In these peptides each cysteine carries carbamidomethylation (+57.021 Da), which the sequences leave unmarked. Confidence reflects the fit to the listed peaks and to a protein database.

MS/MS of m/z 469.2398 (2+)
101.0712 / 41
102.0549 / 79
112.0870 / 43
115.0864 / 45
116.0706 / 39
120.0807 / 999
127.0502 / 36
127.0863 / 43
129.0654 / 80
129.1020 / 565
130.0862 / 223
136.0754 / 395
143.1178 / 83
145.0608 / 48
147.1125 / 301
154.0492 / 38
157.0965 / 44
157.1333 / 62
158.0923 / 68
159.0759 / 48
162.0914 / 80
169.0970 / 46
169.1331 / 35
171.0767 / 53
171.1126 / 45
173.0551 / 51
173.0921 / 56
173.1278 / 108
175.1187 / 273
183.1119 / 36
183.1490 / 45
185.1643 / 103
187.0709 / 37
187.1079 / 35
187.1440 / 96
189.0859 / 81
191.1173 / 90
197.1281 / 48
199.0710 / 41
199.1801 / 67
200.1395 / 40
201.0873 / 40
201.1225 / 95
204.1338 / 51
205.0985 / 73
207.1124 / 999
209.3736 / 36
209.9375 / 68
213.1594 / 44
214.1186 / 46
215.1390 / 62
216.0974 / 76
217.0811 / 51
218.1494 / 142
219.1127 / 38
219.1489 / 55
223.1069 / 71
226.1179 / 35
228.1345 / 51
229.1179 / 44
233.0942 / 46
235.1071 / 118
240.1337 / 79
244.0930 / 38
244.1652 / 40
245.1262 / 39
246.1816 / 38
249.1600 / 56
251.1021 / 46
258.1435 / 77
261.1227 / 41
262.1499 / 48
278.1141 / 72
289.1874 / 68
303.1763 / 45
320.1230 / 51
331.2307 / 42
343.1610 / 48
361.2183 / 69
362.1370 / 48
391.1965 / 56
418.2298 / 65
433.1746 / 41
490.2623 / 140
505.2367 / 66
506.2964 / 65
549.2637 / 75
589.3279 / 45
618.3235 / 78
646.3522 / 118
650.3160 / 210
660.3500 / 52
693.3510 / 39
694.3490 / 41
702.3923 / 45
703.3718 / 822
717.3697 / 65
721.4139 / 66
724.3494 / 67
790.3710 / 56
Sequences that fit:
- SFGGVQ(+0.98)VSR, 99%
Mods: deamidation on Q6; Calculated monoisotopic mass: 936.4665 Da; Mass error: -1.5 ppm; Explained intensity: 38%; Bonds covered: 7 of 8; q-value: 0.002; Observed mass: 936.465 Da; Stretches of unproven order: S1-F2
Peaks accounted for:
175.12	y1 +R
262.15	y2 +S
361.22	y3 +V
490.26	y4 +Q(+0.98)
589.33	y5 +V
646.35	y6 +G
703.37	y7 +G
235.11	b2 +SF
158.09	y1-NH3
245.13	y2-NH3
207.11	a2
214.12	int(GGV)
343.16	int(GGVQ(+0.98))
112.09	imm. R-NH3
120.08	imm. F

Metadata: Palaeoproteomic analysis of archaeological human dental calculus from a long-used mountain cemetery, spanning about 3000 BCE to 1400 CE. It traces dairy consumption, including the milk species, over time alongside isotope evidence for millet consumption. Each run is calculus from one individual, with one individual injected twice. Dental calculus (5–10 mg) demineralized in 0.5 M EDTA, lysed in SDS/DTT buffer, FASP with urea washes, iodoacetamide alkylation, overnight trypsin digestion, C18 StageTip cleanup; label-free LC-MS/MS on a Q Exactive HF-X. The sample: organism: Homo sapiens; material: dental calculus; extract: EDTA demineralization, FASP tryptic digest. Proteolysis was carried out with trypsin.